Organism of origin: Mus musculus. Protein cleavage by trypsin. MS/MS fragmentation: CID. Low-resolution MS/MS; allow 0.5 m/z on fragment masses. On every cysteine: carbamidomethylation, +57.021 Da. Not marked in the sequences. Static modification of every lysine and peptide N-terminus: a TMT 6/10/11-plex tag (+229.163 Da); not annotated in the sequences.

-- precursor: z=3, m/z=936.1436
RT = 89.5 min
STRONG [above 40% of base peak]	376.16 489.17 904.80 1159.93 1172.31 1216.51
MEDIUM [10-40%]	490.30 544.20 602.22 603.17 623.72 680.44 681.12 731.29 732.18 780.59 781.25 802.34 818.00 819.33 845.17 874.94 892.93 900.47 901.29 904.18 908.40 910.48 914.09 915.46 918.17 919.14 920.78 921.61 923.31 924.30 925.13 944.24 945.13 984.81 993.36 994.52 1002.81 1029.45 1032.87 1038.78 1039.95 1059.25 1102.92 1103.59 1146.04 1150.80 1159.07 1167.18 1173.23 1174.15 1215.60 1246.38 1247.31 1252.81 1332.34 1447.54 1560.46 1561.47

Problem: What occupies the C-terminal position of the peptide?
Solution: That is lysine (K).

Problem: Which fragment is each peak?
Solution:
376.16: y1
489.17: y2
490.30: y2 M+1
602.22: y3
603.17: y3 M+1
623.72: y9^2
681.12: y10^2
731.29: y4
732.18: y4 M+1
780.59: b12^2
802.34: y5
818.00: y12^2
845.17: b6
944.24: b7
1002.81: b16^2
1029.45: b17-H2O^2
1038.78: b17^2
1059.25: b8
1102.92: b18^2
1159.93: b19^2
1172.31: b9
1173.23: b9 M+1
1216.51: b20^2
1246.38: y9
1247.31: y9 M+1
1332.34: b10
1560.46: b12

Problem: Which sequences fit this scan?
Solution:
1. GVEGSWVDICNNPAM[Oxidation]EAEILK, 0.99

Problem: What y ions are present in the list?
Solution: y1, y2, y3, y4, y5, y9, y10 and y12.